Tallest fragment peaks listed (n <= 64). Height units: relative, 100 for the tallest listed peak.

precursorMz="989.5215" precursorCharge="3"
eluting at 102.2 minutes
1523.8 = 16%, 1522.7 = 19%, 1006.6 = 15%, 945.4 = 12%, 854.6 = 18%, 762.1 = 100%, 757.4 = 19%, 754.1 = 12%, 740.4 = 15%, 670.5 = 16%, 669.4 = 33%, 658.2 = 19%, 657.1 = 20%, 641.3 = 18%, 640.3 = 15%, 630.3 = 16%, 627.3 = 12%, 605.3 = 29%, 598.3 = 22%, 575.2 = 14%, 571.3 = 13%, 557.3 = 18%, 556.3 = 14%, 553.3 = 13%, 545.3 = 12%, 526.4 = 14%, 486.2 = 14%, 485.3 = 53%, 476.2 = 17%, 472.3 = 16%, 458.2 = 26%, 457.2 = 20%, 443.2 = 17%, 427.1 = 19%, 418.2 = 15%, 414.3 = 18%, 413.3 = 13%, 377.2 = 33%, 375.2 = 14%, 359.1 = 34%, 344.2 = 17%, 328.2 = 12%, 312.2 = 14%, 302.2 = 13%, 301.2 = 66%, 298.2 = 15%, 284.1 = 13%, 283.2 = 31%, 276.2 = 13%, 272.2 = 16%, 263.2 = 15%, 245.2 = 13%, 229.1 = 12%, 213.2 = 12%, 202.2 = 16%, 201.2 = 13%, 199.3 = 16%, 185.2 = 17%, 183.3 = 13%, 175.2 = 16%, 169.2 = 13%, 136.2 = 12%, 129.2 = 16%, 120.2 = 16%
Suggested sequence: NSVIDEVVVC(+57.02)DTIPLTDEIK(+57.02)ALPNVR - likely
Neutral mass: 2965.543 Da
Annotation:
1523.8 = 16% none, 1522.7 = 19% y13+, 1006.6 = 15% y17++, 945.4 = 12% none, 854.6 = 18% y7+, 762.1 = 100% y13++, 757.4 = 19% b7+, 754.1 = 12% none, 740.4 = 15% b7-NH3+, 670.5 = 16% y6+ 13C, 669.4 = 33% y6+, 658.2 = 19% none, 657.1 = 20% none, 641.3 = 18% b6-NH3+, 640.3 = 15% b6-H2O+, 630.3 = 16% a6+, 627.3 = 12% none, 605.3 = 29% none, 598.3 = 22% y5+, 575.2 = 14% none, 571.3 = 13% none, 557.3 = 18% none, 556.3 = 14% none, 553.3 = 13% none, 545.3 = 12% none, 526.4 = 14% none, 486.2 = 14% y4+ 13C, 485.3 = 53% y4+, 476.2 = 17% none, 472.3 = 16% none, 458.2 = 26% none, 457.2 = 20% none, 443.2 = 17% none, 427.1 = 19% none, 418.2 = 15% none, 414.3 = 18% b4+, 413.3 = 13% none, 377.2 = 33% none, 375.2 = 14% none, 359.1 = 34% none, 344.2 = 17% none, 328.2 = 12% none, 312.2 = 14% none, 302.2 = 13% none, 301.2 = 66% b3+, 298.2 = 15% none, 284.1 = 13% none, 283.2 = 31% b3-H2O+, 276.2 = 13% none, 272.2 = 16% none, 263.2 = 15% none, 245.2 = 13% none, 229.1 = 12% none, 213.2 = 12% none, 202.2 = 16% b2+, 201.2 = 13% none, 199.3 = 16% none, 185.2 = 17% none, 183.3 = 13% none, 175.2 = 16% y1+, 169.2 = 13% none, 136.2 = 12% none, 129.2 = 16% none, 120.2 = 16% none

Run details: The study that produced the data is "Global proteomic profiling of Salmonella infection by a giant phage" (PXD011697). Origin (species): Salmonella phage SPN3US. Sample details: material: cells; medium: M9CA medium with glucose. The proteins underwent trypsin digestion. Analysis was carried out on Orbitrap Fusion Lumos. Fragment m/z values are accurate only to about 0.5.